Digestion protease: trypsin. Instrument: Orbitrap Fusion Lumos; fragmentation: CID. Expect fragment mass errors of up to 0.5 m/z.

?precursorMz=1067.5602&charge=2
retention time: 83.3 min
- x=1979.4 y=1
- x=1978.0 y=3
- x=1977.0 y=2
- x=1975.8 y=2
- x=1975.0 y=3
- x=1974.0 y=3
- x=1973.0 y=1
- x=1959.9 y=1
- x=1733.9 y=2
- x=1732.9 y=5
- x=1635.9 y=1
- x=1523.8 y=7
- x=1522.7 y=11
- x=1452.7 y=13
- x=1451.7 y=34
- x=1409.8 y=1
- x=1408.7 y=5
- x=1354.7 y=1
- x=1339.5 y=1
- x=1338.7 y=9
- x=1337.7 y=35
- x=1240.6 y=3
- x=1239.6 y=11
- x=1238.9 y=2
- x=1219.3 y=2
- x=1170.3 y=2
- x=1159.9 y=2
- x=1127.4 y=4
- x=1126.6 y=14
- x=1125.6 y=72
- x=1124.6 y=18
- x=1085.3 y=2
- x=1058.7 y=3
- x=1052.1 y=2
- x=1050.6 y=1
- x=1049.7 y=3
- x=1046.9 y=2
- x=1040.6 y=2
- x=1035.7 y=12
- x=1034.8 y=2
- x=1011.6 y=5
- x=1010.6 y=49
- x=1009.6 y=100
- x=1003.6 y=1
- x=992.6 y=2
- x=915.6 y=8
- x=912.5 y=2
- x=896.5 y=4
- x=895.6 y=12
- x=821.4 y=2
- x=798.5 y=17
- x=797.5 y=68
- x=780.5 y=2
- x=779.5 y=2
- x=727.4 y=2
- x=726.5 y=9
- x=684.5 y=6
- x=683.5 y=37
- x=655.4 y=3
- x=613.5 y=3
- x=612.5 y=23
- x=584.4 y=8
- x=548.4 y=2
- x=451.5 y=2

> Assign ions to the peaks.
{"726.5": "y7", "797.5": "y8 +A", "1009.6": "y10 +PD", "1124.6": "y11 +D", "1239.6": "y12 +D", "1451.7": "y14 +PD", "1522.7": "y15 +A", "1732.9": "y17 +PL", "612.5": "b3 +[+304.2071]-PPL", "683.5": "b4 +A", "895.6": "b6 +PD", "1125.6": "b8 +DD", "1337.7": "b10 +PD", "1408.7": "b11 +A", "779.5": "y8-H2O", "584.4": "a3", "655.4": "a4", "1058.7": "precursor-H2O++", "613.5": "b3 isotope", "684.5": "b4 isotope", "727.4": "y7 isotope", "798.5": "y8 isotope", "896.5": "b6 isotope", "1126.6": "b8 isotope", "1240.6": "y12 isotope", "1338.7": "b10 isotope", "1409.8": "b11 isotope", "1452.7": "y14 isotope", "1523.8": "y15 isotope", "1733.9": "y17 isotope"}

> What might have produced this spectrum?
[+304.2071]-PPLAPDDDPDAPAAQLAR, probability 99%

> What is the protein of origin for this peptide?
ProSAAS (Pcsk1n, Q9QXU9), residues 121 to 138.